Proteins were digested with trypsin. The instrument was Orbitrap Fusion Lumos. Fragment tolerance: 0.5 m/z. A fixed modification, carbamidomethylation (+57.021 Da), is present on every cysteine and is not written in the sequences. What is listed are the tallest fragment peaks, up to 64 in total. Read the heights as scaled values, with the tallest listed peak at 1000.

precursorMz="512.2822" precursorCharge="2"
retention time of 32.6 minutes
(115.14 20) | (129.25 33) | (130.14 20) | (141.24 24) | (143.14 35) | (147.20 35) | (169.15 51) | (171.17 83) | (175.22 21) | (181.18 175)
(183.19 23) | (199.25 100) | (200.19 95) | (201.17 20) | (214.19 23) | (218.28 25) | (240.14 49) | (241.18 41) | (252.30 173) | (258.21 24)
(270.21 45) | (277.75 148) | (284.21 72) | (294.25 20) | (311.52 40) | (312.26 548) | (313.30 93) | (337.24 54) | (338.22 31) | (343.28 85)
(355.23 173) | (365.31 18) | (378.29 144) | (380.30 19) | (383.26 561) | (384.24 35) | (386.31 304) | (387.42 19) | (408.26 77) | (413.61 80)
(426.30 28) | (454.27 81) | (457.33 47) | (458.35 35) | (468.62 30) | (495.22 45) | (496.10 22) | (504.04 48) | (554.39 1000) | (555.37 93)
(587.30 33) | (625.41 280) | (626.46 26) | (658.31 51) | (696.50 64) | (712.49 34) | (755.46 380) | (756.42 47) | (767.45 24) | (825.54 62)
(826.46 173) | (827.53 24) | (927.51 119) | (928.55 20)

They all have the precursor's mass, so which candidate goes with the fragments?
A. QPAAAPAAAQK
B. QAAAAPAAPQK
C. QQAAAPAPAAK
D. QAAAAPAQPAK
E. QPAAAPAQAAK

C fits best.

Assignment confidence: 99%
What each peak is: 147.20 [y1]; 218.28 [y2]; 240.14 [b2-17]; 277.75 [y6^2]; 386.31 [y4]; 387.42 [y4 iso1]; 457.33 [y5]; 554.39 [y6]; 555.37 [y6 iso1]; 625.41 [y7]; 626.46 [y7 iso1]; 696.50 [y8]; 767.45 [y9]